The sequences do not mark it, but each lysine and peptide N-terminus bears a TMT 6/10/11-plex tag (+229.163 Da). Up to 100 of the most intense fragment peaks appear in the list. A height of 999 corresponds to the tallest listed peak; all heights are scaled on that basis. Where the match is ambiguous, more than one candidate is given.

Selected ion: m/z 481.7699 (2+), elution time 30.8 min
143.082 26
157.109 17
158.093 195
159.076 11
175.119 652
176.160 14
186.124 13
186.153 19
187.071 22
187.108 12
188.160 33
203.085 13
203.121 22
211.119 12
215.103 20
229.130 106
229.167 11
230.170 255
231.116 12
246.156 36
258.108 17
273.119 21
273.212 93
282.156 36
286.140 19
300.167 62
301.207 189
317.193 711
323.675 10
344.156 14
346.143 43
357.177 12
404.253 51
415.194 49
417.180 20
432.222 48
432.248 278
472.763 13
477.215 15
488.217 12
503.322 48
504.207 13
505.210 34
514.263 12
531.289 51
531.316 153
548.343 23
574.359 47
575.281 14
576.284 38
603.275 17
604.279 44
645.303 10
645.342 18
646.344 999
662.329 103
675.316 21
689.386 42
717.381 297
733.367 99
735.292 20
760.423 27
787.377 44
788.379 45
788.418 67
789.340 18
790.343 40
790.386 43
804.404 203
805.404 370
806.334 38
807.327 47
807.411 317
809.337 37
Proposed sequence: AMVDAAR
Match probability: 99%
Molecular formula: C37[13C]4H72N11[15N]O12S; Precursor mass error: +3.6 ppm; Residues whose order the peaks leave open: none
Identified fragments: 646.344 = b4, 317.193 = y3, 175.119 = y1, 717.381 = b5, 432.248 = b2, 230.170 = tag ion, 158.093 = y1-NH3, 301.207 = b1, 531.316 = b3, 229.130 = y2-NH3, 662.329 = y6, 273.212 = a1, 788.418 = b6, 300.167 = y3-NH3, 404.253 = a2, 531.289 = y5, 415.194 = y4-NH3, 432.222 = y4, 503.322 = a3, 346.143 = MVD internal, 689.386 = a5, 246.156 = y2, 760.423 = a6, 143.082 = AA internal, 203.121 = MV-CO internal, 187.071 = DA internal, 417.180 = MVDA internal, 215.103 = VD internal, 286.140 = VDA internal, 258.108 = DAA internal, 157.109 = y1-H2O, 472.763 = parent-H2O++, 514.263 = y5-NH3, 231.116 = MV internal, 187.108 = VD-CO internal, 357.177 = VDAA internal, 159.076 = DA-CO internal, 645.303 = y6-NH3

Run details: The sample was taken from Drosophila melanogaster. Experimental condition: run type: fraction series; strain: w1118; material: thorax (skeletal muscle), male; mixed conditions: age 1 week and 8 weeks; fraction: 14. enzyme=trypsin. Which instrument and fragmentation? Orbitrap Fusion and HCD.